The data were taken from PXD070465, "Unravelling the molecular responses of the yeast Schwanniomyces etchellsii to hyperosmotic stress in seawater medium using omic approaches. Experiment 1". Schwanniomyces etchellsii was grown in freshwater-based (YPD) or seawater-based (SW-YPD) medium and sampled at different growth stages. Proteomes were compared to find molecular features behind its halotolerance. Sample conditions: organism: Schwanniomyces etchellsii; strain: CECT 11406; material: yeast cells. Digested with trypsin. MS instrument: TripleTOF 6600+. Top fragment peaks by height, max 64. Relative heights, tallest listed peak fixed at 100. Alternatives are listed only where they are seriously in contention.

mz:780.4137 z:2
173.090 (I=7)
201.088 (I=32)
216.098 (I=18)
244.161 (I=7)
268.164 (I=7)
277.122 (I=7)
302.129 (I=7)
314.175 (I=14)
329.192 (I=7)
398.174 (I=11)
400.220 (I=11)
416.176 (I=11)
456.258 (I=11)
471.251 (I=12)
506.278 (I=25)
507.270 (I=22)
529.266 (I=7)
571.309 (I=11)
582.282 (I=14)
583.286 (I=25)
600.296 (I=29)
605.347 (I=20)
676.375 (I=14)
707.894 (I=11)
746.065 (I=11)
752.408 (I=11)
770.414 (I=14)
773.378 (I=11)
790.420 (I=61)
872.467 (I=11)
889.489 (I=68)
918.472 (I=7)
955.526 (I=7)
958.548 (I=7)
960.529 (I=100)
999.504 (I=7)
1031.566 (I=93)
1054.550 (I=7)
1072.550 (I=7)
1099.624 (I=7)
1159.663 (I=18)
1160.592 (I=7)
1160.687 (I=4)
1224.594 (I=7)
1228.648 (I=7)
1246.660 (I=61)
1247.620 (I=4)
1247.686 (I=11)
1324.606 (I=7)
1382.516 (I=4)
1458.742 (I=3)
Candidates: {"EAISQAAVNAVTMVR": "99%"}
PTMs: none
Chemical formula: C65H114N20O22S
Intensity explained: 70%
Bond coverage: 9 of 14
Measured neutral mass: 1558.813 Da
Fragment annotation:
| m/z | ion |
|---|---|
| 506.28 | y4 |
| 605.35 | y5 +V |
| 676.38 | y6 +A |
| 790.42 | y7 +N |
| 889.49 | y8 +V |
| 960.53 | y9 +A |
| 1031.57 | y10 +A |
| 1246.66 | y12 +SQ |
| 201.09 | b2 +EA |
| 314.18 | b3 +I |
| 529.27 | b5 +SQ |
| 600.30 | b6 +A |
| 770.41 | b8 +AV |
| 1054.55 | b11 +NAV |
| 872.47 | y8-17 |
| 571.31 | y11-18^2 |
| 1228.65 | y12-18 |
| 582.28 | b6-18 |
| 752.41 | b8-18 |
| 173.09 | a2 |
| 216.10 | internal SQ |
| 400.22 | internal AISQ |